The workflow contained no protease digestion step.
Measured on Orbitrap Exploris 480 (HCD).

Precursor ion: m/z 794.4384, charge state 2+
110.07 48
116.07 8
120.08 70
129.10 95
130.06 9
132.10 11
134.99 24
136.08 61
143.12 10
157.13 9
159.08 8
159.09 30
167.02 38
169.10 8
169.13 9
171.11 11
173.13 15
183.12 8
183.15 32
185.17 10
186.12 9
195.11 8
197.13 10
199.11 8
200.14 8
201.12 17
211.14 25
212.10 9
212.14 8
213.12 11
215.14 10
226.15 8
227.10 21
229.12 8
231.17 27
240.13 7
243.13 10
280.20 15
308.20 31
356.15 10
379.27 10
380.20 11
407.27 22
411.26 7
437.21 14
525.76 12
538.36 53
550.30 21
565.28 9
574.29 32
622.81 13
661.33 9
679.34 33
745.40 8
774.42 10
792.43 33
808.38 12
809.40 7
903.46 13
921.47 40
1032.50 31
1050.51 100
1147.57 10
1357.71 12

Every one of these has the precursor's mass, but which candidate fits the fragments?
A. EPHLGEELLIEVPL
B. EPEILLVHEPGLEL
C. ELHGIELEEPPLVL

Best fit: C
Number of matched b and y ions: 2 for A, 3 for B and 16 for C.

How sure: almost certain, 99%
Ion assignments: imm H 110.07 | y1 132.10 | int(GI-CO) 143.12 | int(GI) 171.11 | int(PL-CO) 183.15 | int(PP) 195.11 | int(EP-CO) 199.11 | int(PL) 211.14 | a2 215.14 | int(EP) 227.10 | y2 231.17 | b2 243.13 | int(PPL) 308.20 | int(EEP) 356.15 | b3 380.20 | int(PPLV) 407.27 | b4 437.21 | b9(2+) 525.76 | y5 538.36 | b5 550.30 | b10-H2O(2+) 565.28 | b10(2+) 574.29 | b11(2+) 622.81 | b6-H2O 661.33 | b6 679.34 | b7-H2O 774.42 | b7 792.43 | b8-H2O 903.46 | b8 921.47 | b9-H2O 1032.50 | b9 1050.51 | b10 1147.57 | b12 1357.71